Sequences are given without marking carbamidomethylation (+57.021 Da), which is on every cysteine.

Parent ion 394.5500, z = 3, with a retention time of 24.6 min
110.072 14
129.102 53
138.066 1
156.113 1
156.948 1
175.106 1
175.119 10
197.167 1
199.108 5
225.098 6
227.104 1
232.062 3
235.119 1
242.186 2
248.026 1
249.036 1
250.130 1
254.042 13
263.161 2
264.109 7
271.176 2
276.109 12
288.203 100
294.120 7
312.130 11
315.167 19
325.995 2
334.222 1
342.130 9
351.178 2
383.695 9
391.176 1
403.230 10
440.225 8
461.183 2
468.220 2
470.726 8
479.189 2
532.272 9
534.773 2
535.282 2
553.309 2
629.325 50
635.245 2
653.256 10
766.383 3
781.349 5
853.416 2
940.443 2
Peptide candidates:
* LKSSHPEDLR	90%
Modified residues: none | Elemental formula: C50H84N16O17 | Calculated mass: 1180.6200 Da | Error: +6.9 ppm | Matched intensity: 70% | Bond coverage: 9 of 9 | Source protein: ADP-ribosylation factor-binding protein GGA1 (GGA1, Q9UJY5) | Residues: 182-191 | Observed mass: 1180.628 Da | Order not shown by the fragments: none
Assignments: 110.072 [Imm-H], 175.119 [y1+], 199.108 [int. PE-CO], 225.098 [int. SH], 227.104 [int. PE], 235.119 [int. HP], 242.186 [b2+], 271.176 [y2-NH3+], 288.203 [y2+], 294.120 [int. SSH-H2O], 312.130 [int. SSH], 315.167 [y5++], 342.130 [int. PED], 383.695 [y6++], 403.230 [y3+], 440.225 [int. KSSH], 470.726 [y8++], 479.189 [int. HPED], 532.272 [y4+], 534.773 [y9++], 553.309 [b5+], 629.325 [y5+], 766.383 [y6+], 853.416 [y7+], 940.443 [y8+]

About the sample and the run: The sample was obtained from Homo sapiens. Peptide fragmentation: HCD.